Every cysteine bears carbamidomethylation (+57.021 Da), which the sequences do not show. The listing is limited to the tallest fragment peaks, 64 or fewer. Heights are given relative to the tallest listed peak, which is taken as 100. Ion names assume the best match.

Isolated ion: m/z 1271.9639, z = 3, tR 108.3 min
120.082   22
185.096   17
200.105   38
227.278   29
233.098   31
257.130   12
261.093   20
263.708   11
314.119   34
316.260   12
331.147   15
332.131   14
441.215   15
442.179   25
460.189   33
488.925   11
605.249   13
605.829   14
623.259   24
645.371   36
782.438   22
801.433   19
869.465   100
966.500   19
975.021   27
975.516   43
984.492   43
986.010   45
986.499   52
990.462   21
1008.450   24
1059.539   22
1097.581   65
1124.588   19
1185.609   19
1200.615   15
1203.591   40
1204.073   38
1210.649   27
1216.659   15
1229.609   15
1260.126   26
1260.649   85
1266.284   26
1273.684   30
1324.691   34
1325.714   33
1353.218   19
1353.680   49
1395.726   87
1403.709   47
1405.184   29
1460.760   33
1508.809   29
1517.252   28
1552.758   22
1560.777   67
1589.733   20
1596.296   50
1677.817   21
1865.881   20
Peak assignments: no assignments
Ranking: unknown
Precursor neutral mass: 3812.870 Da

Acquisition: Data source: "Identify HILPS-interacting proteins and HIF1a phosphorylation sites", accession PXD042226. This sample is of Homo sapiens origin. Sample conditions: material: RNA pull-down eluate; treatment: bait: biotinylated sense HILPS RNA. Proteins were subjected to digestion with trypsin. The instrument was Q Exactive, and the fragmentation method was HCD.